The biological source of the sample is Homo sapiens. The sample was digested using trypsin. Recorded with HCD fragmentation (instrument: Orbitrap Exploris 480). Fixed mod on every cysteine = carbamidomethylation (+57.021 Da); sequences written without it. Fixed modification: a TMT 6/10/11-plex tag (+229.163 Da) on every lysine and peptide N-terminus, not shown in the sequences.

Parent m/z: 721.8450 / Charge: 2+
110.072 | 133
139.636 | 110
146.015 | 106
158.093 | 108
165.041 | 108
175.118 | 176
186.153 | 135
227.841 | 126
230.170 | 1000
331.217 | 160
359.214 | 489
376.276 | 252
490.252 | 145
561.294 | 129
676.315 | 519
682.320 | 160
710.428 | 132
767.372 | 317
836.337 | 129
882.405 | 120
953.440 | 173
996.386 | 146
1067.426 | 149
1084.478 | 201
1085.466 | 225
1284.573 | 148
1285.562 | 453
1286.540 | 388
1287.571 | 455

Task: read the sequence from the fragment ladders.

Precursor m/z 721.8450 at 2+ works out to 1441.675 Da neutral mass.

y ions, from the C-terminus, starting at water plus a proton (19.018):
y1 376.276: +357.258 = K(+229.16)
y ion 767.372: +391.096 = residues left unassigned
y ion 882.405: +115.033 = D
y ion 953.440: +71.035 = A
y ion 1084.478: +131.038 = M
End of the y ladder to MH+: 358.20 = E with the terminal +229.16

Reading from the N-terminal end, the b series starts at a proton (1.007):
b1 359.214: +358.207 = E with the terminal +229.16
b2 490.252: +131.038 = M
b3 561.294: +71.042 = A
b4 676.315: +115.021 = D
b5 836.337: +160.022 = C(+57.02)
b6 996.386: +160.049 = C(+57.02)
b7 1067.426: +71.040 = A
From the final b ion to the whole peptide (MH+ minus water): 357.25 = K(+229.16)

Result: EMADCCAK, 1441.677 Da (calculated).

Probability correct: 99%
Labelled peaks: whole tag 230.170; a(1) 331.217; b(1) 359.214; y(1) 376.276; b(2) 490.252; b(3) 561.294; b(4) 676.315; y(4) 767.372; b(5) 836.337; y(5) 882.405; y(6) 953.440; b(6) 996.386; b(7) 1067.426; y(7) 1084.478